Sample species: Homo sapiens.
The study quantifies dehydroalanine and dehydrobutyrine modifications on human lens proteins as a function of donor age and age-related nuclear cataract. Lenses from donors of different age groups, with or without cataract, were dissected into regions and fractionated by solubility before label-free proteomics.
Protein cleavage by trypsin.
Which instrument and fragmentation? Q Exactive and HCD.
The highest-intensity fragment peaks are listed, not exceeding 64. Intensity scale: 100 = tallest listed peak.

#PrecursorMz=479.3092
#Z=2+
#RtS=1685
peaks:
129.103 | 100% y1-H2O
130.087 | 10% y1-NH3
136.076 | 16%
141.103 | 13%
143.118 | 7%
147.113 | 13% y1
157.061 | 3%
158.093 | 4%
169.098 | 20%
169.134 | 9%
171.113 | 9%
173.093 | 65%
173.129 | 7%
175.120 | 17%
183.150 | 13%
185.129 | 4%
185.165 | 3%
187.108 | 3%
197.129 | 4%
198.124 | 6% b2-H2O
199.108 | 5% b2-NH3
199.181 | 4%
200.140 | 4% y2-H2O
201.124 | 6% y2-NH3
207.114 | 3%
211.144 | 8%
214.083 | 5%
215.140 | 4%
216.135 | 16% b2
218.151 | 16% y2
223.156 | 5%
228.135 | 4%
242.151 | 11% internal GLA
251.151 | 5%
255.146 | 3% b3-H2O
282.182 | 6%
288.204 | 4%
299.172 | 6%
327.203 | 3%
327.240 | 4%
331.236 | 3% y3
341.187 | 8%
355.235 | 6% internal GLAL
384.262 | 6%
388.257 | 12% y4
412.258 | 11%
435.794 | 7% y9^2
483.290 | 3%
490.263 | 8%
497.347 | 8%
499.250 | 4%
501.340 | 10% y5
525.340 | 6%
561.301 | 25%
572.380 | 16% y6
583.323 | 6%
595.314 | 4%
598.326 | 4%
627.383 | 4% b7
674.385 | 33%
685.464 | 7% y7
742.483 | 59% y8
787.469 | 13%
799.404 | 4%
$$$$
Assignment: SKGLALGIAK (0.99)
Modified residues: none | Monoisotopic mass: 956.6019 Da | Error: +2.1 ppm | Intensity explained: 44% | Backbone bonds with an ion: 9 of 9 | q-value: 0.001 | Specificity: one end was not made by the enzyme